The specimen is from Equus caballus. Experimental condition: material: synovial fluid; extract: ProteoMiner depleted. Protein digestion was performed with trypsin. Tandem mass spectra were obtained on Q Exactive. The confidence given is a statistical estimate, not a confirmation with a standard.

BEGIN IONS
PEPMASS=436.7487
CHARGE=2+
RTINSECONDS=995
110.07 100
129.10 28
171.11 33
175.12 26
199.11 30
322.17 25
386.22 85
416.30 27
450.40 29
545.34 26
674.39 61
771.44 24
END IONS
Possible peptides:
1. TPEEIRK: more likely than not, 65%
2. TPEKELR: less likely, 15%
3. TPEEKIR: less likely, 5%
Precursor neutral mass: 871.483 Da
Explained peaks (top candidate):
416.30: y3
545.34: y4
674.39: y5
771.44: y6
386.22: y6^2+
199.11: b2
129.10: y1-H2O
171.11: a2